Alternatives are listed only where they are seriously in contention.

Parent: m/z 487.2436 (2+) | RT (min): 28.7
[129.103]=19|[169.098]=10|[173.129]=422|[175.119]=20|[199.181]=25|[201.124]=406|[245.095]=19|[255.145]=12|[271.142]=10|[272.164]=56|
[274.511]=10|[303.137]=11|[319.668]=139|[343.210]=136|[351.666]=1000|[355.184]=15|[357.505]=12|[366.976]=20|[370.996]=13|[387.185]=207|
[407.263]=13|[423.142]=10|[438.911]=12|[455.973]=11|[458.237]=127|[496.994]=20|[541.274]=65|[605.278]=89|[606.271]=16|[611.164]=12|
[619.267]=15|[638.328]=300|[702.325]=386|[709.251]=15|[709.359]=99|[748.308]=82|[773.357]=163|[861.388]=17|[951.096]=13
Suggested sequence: SLAPM(ox)DAPR
Estimated confidence: confident
Modifications: oxidation on M5
Error: +2.9 ppm
Measured neutral mass: 972.473 Da
Annotation: int. AP = 169.098 | a2 = 173.129 | y1 = 175.119 | b2 = 201.124 | int. PM(ox) = 245.095 | y2-NH3 = 255.145 | y5-CH4SO++ = 271.142 | b3 = 272.164 | y5++ = 303.137 | y6-CH4SO++ = 319.668 | y3 = 343.210 | y6++ = 351.666 | y7-CH4SO++ = 355.184 | y7++ = 387.185 | y4 = 458.237 | y5-CH4SO = 541.274 | y5 = 605.278 | y6-CH4SO = 638.328 | y7 = 773.357

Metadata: The origin of the sample is Homo sapiens. Proteolytic enzyme: trypsin. The method of fragmentation was HCD.